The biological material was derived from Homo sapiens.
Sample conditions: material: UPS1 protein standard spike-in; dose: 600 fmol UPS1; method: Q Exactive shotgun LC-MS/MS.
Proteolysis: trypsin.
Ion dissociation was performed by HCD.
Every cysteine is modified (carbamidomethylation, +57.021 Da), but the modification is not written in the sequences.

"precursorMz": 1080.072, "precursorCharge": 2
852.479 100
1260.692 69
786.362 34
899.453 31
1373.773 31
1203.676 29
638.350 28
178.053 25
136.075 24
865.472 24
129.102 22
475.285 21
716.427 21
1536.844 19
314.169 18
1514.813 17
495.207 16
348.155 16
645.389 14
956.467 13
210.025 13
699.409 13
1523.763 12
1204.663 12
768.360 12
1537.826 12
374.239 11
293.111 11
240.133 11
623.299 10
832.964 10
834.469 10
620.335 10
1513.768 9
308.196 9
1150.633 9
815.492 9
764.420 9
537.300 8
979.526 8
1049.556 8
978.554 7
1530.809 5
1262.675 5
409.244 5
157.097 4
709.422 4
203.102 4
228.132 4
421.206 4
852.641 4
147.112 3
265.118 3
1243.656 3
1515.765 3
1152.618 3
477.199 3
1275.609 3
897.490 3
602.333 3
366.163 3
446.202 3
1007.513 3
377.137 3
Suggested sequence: TTYEKYLGPQYVAGITNLK
Chance of being right: 0.99
Alternative assignments: -
Cleavages seen: 14 of 18 | Source protein: Lactotransferrin (LTF, P02788) | Location: 676-694 | Order taken from the database: P9-Q10, G14-I15, N17-L18
Peak assignments: 1260.692 (y12+) | 786.362 (b6+) | 899.453 (b7+) | 1373.773 (y13+) | 1203.676 (y11+) | 136.075 (Y immonium) | 129.102 (y1-H2O+) | 475.285 (y4+) | 716.427 (y7+) | 1536.844 (y14+) | 495.207 (b4+) | 348.155 (b3-H2O+) | 645.389 (y6+) | 956.467 (b8+) | 699.409 (y7-NH3+) | 768.360 (b6-H2O+) | 374.239 (y3+) | 293.111 (int. YE) | 623.299 (b5+) | 832.964 (y15++) | 815.492 (y8+) | 978.554 (y9+) | 203.102 (b2+) | 228.132 (int. NL) | 421.206 (int. YEK) | 147.112 (y1+) | 265.118 (int. TY) | 1243.656 (y12-NH3+) | 477.199 (b4-H2O+) | 897.490 (y16++) | 602.333 (y11++) | 366.163 (b3+) | 446.202 (int. GPQY)